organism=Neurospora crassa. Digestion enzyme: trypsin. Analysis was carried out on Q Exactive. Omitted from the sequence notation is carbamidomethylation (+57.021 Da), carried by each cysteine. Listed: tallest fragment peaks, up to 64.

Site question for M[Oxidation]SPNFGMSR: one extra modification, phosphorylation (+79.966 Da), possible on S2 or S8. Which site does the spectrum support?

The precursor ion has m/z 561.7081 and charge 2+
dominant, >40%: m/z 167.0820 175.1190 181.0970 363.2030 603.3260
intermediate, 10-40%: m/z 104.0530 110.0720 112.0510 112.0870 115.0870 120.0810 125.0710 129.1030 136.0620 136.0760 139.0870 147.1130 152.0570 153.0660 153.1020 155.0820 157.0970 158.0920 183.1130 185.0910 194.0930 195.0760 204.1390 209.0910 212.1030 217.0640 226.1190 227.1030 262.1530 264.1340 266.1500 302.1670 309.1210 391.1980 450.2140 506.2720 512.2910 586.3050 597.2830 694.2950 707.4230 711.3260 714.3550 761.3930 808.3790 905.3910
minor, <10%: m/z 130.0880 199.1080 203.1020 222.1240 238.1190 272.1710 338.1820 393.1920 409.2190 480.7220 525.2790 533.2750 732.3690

ion(s): y(4) at 450.2140, y(5) at 597.2830 and y(6) at 711.3260 | fits: S2 | does not fit: S8. S2 is the site: M[Oxidation]S[Phospho]PNFGMSR.

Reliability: confident, 99%
Matched peaks: 175.1190 is y(1); 262.1530 is y(2); 393.1920 is y(3); 450.2140 is y(4); 597.2830 is y(5); 711.3260 is y(6); 808.3790 is y(7); 158.0920 is y(1)-NH3; 694.2950 is y(6)-NH3; 217.0640 is b(2)-H3PO4; 104.0530 is M immonium; 112.0870 is R-NH3 immonium; 120.0810 is F immonium